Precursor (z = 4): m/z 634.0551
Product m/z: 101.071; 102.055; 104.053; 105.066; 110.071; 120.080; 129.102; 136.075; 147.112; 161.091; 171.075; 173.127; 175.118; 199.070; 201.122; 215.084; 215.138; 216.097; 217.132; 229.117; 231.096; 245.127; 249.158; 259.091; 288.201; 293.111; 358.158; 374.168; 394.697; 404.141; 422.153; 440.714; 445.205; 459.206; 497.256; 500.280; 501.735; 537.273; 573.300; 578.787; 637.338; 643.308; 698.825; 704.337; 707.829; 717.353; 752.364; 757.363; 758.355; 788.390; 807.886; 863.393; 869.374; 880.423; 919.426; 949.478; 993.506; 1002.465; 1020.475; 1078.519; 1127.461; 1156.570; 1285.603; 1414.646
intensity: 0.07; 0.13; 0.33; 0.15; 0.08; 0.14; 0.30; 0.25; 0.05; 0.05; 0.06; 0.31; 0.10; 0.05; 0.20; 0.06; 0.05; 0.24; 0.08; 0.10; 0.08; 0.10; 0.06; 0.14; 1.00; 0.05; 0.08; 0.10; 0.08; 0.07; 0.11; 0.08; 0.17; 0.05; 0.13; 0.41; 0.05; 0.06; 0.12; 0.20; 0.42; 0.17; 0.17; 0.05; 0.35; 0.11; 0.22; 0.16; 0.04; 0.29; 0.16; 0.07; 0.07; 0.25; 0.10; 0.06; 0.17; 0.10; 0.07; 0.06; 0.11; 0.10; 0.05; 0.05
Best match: SQKPFEAMTVEEYLQDHPDLR
P(correct): 99%
Theoretical neutral mass: 2532.1955 Da | Explained intensity: 86% | Residues the ladder does not order: S1-Q2, K3-E6, P18-D19
Fragment ions: 101.071 is immonium Q, 102.055 is immonium E, 104.053 is immonium M, 110.071 is immonium H, 120.080 is immonium F, 136.075 is immonium Y, 173.127 is TV-CO internal, 175.118 is y1+, 199.070 is b2-NH3+, 201.122 is TV internal, 216.097 is b2+, 217.132 is PF-CO internal, 229.117 is VE internal, 231.096 is EE-CO internal, 245.127 is PF internal, 259.091 is EE internal, 288.201 is y2+, 293.111 is EY internal, 358.158 is VEE internal, 374.168 is PFE internal, 394.697 is b7++, 404.141 is EEY-H2O internal, 422.153 is EEY internal, 440.714 is y7++, 445.205 is PFEA internal, 459.206 is TVEE internal, 497.256 is y8++, 500.280 is y4+, 501.735 is b9-H2O++, 578.787 is y9++, 637.338 is y5+, 643.308 is y10++, 698.825 is y11-H2O++, 707.829 is y11++, 717.353 is b6+, 752.364 is y6+, 757.363 is y12++, 788.390 is b7+, 807.886 is y13++, 863.393 is y7-NH3+, 880.423 is y7+, 919.426 is b8+, 993.506 is y8+, 1002.465 is b9-H2O+, 1020.475 is b9+, 1156.570 is y9+, 1285.603 is y10+, 1414.646 is y11+

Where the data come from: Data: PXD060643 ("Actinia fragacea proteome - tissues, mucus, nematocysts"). Organism of origin: Actinia fragacea. Sample conditions: extract: SDT buffer protein extract, trypsin digest. Protease for the digest: trypsin. Fragmentation: HCD; instrument: Q Exactive HF.